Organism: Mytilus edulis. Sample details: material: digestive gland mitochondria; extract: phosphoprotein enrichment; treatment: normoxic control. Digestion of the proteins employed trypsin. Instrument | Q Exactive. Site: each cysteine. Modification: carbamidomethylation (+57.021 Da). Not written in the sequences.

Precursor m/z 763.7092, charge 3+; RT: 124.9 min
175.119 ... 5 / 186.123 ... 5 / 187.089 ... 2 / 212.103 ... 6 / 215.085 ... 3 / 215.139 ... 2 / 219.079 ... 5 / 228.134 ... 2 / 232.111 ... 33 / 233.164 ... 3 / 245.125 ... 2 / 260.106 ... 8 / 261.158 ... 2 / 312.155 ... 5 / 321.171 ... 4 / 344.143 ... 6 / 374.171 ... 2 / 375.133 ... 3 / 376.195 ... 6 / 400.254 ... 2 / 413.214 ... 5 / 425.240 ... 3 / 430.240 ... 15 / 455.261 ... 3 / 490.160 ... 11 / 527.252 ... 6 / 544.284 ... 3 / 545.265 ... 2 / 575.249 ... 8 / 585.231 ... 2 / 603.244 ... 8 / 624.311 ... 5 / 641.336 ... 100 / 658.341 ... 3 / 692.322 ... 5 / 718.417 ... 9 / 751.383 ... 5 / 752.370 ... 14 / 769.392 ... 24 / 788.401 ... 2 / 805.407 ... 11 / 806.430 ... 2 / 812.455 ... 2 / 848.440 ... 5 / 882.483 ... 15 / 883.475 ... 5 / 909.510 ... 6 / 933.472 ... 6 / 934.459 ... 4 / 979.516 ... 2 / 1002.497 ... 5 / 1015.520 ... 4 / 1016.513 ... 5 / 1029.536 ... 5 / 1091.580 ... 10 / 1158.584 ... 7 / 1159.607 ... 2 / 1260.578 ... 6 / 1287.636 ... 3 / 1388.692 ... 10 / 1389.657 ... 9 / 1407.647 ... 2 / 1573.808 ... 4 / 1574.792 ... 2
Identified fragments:
| m/z | ion |
|---|---|
| 175.119 | y1 |
| 186.123 | internal GK |
| 212.103 | internal PN |
| 232.111 | a2 |
| 233.164 | internal FL-CO |
| 245.125 | y2-NH3 |
| 260.106 | b2 |
| 261.158 | internal FL |
| 321.171 | y6²⁺ |
| 344.143 | internal DDL |
| 375.133 | b3 |
| 376.195 | y7-H2O²⁺ |
| 400.254 | internal IGKT |
| 413.214 | y4-NH3 |
| 430.240 | y4 |
| 490.160 | b4 |
| 527.252 | y5-NH3 |
| 544.284 | y5 |
| 575.249 | a5 |
| 585.231 | b5-H2O |
| 603.244 | b5 |
| 624.311 | y6-NH3 |
| 641.336 | y6 |
| 751.383 | y7-H2O |
| 752.370 | y7-NH3 |
| 769.392 | y7 |
| 882.483 | y8 |
| 1002.497 | b9 |
| 1015.520 | y18²⁺ |
| 1029.536 | y9 |
| 1158.584 | y10 |
| 1260.578 | b11 |
| 1287.636 | y11 |
| 1388.692 | y12 |
| 1389.657 | b12-H2O |
| 1407.647 | b12 |
| 1573.808 | y14 |
Call: CVDDLIGKTEEFLQPNPASR [confident, 99%]
Modifications: only the fixed ones
Molecular formula: C98H157N27O34S
Theoretical neutral mass: 2288.1107 Da
Backbone bonds with an ion: 15 of 19
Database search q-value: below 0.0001